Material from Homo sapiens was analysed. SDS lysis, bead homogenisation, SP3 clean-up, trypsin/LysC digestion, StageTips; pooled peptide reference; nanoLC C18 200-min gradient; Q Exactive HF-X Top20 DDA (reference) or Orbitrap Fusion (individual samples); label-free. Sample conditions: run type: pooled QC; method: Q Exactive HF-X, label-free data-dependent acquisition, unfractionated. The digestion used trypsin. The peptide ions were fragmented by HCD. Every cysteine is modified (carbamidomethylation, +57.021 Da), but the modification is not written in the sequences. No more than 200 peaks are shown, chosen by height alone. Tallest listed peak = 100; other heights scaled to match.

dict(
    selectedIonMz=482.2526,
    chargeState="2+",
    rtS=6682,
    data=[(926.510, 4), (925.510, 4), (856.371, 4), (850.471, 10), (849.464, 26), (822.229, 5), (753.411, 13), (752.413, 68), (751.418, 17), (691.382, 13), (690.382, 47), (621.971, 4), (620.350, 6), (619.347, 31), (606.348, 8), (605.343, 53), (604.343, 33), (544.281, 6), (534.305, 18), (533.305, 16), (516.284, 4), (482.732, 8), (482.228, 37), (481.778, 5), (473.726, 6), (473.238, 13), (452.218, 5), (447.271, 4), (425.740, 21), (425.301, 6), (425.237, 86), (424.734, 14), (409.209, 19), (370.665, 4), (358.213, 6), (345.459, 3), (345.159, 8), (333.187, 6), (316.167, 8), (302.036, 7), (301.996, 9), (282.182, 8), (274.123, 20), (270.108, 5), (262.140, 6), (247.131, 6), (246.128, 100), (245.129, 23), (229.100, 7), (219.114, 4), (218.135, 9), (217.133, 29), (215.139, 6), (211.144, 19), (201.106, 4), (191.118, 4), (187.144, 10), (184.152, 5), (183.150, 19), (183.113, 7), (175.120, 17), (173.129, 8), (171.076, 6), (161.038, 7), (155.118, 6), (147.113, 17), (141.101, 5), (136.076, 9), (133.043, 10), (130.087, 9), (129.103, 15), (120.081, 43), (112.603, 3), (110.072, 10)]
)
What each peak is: y1 +K (147.11), y2 +D (262.14), y3 +F (409.21), y5 +PI (619.35), y6 +A (690.38), b2 +CI (274.12), b3 +A (345.16), y1-H2O (129.10), y1-NH3 (130.09), a1 (133.04), a2 (246.13), internal IAP (282.18), internal PIFD (473.24), immonium F (120.08), a2 isotope (247.13), y5 isotope (620.35), y6 isotope (691.38)
Assignment: CIAPIFDK 98%
Formula: C44H70N10O12S; Monoisotopic mass: 962.4895 Da; Explained intensity: 33%; Bond coverage: 5 of 7; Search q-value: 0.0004; Protein match: Myopalladin (MYPN, Q86TC9); Neutral mass: 962.491 Da; Order not shown by the fragments: C1-I2, P4-I5
Apparently also in the isolation window: IPFASLASR/2 at m/z 481.28, with y1 (175.12), b2 (211.14), y3 (333.19), b3 (358.21), b5 (516.28), y5 (533.31), y6 (604.34)